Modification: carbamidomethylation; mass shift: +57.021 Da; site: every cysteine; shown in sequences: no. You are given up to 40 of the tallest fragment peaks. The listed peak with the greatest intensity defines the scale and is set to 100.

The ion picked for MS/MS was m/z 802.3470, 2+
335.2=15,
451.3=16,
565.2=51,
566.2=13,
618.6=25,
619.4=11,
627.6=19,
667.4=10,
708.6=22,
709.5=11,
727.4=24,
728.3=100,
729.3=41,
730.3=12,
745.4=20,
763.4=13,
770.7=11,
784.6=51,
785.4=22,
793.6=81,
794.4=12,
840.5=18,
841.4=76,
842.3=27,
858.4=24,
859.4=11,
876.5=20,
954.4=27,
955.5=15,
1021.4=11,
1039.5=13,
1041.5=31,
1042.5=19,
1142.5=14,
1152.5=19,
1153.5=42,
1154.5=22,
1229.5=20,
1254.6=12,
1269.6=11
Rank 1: TSGESTSLLYDDCR (99%)
PTMs: only the fixed ones
Chemical formula: C64H102N18O28S
Calculated mass: 1602.6832 Da
Error: -2.3 ppm
Cleavages seen: 9 of 13
Fragment assignments: 335.2: y2 +CR; 565.2: y4 +DD; 728.3: y5 +Y; 841.4: y6 +L; 954.4: y7 +L; 1041.5: y8 +S; 1142.5: y9 +T; 1229.5: y10 +S; 708.6: y12^2 +GE; 763.4: b8; 876.5: b9 +L; 1039.5: b10 +Y; 1269.6: b12 +DD; 745.4: b8-H2O; 858.4: b9-H2O; 793.6: parent-H2O^2; 566.2: y4 isotope; 729.3: y5 isotope; 842.3: y6 isotope; 859.4: b9-H2O isotope; 955.5: y7 isotope; 1042.5: y8 isotope

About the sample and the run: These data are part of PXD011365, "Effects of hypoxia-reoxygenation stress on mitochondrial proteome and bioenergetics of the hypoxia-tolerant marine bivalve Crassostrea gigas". The sample was sourced from Magallana gigas. Sample conditions: material: gill mitochondria; extract: phosphoprotein-enriched mitochondrial proteins. The peptides come from proteins digested with trypsin. Fragment tolerance: 0.5 m/z.